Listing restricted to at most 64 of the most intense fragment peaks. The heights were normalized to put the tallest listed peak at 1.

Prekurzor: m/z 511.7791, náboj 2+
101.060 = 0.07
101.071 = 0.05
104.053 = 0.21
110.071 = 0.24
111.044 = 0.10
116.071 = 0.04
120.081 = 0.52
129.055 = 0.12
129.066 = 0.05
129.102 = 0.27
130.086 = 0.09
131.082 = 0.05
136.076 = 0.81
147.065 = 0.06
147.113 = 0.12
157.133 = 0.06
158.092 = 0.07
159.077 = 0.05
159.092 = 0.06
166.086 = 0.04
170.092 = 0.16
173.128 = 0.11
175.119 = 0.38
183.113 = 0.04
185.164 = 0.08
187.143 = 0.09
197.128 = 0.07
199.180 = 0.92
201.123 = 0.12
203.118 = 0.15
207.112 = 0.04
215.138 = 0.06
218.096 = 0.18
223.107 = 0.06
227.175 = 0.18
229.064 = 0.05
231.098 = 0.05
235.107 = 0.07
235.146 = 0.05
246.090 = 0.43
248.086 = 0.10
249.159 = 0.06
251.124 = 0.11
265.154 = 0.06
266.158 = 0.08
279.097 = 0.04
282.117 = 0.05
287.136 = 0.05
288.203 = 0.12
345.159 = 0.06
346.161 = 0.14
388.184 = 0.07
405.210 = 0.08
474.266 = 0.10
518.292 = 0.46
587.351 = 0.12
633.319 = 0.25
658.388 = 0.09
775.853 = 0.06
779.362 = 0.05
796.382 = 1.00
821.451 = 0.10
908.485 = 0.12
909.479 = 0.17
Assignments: 136.076: immonium Y, 158.092: y1-17, 175.119: y1, 187.143: internal LT-28, 197.128: internal LT-18, 199.180: a2, 215.138: internal LT, 227.175: b2, 231.098: internal TE, 279.097: internal YD, 287.136: y2-17, 388.184: y3-17, 405.210: y3, 518.292: y4, 633.319: y5, 779.362: y6-17, 796.382: y6
Peptide candidates:
  LIYDLTER, confident
Mods: none | Formula: C46H75N11O15 | Monoisotopic mass: 1021.5444 Da | Precursor error: -0.7 ppm | Bonds covered: 5 of 7 | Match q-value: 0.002 | Protein: Cytochrome b-c1 complex subunit 8 (UQCR-Q, Q9VVH5) | Organism: Drosophila melanogaster | Specificity: one end was not made by the enzyme | Stretches of unproven order: T6-E7

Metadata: Biological source: Drosophila melanogaster. Protein cleavage by trypsin. Instrument: Q Exactive (fragmentation by HCD).